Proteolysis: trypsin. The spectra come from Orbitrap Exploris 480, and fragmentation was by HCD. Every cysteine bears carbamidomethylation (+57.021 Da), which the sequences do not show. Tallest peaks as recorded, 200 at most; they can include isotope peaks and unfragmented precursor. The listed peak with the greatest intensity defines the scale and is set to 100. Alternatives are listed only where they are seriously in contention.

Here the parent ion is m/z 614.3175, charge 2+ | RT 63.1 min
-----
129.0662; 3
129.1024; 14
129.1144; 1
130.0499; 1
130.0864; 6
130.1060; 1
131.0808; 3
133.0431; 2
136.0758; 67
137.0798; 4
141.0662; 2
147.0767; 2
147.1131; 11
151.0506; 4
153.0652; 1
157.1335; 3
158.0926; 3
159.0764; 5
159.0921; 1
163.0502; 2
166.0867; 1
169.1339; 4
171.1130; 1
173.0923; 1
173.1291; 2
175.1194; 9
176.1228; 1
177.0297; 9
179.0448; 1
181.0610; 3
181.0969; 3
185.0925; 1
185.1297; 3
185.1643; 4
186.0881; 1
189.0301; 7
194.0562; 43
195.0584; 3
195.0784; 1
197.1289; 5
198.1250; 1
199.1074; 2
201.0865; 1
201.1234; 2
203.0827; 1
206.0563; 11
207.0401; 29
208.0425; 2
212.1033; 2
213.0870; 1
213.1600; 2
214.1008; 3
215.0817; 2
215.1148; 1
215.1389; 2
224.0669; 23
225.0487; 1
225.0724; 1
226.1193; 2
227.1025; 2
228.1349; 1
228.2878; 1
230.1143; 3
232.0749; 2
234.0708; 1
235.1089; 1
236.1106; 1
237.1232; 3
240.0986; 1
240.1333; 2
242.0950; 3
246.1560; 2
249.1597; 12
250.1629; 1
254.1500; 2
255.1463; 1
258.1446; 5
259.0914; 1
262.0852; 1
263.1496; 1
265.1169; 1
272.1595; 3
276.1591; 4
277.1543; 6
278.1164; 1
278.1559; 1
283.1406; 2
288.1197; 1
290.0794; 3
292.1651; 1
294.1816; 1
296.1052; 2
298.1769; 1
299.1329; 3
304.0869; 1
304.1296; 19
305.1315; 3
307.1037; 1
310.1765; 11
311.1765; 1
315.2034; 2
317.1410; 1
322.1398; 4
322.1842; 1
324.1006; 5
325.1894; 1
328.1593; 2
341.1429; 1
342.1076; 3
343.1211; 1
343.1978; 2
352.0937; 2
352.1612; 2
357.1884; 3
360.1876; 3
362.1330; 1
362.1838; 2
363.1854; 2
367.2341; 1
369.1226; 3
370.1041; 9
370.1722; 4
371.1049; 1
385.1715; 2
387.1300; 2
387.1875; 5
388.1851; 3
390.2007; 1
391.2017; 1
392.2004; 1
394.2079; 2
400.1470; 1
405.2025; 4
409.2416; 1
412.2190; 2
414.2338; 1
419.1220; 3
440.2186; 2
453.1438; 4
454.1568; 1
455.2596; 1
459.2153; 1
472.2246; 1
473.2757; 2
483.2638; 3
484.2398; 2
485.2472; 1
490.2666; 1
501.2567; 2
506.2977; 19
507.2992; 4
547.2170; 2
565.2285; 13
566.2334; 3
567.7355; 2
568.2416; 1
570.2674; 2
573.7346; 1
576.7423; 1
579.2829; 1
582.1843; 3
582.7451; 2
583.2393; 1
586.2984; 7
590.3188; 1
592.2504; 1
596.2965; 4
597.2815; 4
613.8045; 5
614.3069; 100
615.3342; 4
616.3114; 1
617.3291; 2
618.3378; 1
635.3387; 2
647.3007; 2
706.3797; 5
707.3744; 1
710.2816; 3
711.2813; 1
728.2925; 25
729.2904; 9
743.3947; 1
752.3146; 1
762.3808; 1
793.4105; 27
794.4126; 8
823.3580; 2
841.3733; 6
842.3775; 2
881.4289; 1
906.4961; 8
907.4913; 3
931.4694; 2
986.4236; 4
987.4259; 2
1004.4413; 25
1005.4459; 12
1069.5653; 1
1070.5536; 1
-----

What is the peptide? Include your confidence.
{"GTYLSAEPVYK": 0.99}

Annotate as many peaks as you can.
y1-18 at 129.1024, y1-17 at 130.0864, a2 at 131.0808, imm(Y) at 136.0758, imm(Y) 13C at 137.0798, b2-18 at 141.0662, y1 at 147.1131, b2 at 159.0764, internal LSA-18 at 254.1500, internal LSA at 272.1595, internal SAE at 288.1197, y2-18 at 292.1651, b3-18 at 304.1296, b3-18 13C at 305.1315, y2 at 310.1765, y2 13C at 311.1765, b3 at 322.1398, internal SAEP at 385.1715, y3 at 409.2416, y4 at 506.2977, y4 13C at 507.2992, y5-18 at 617.3291, y5-18 13C at 618.3378, y5 at 635.3387, y6 at 706.3797, y7 at 793.4105, y7 13C at 794.4126, y8 at 906.4961, y8 13C at 907.4913, y9 at 1069.5653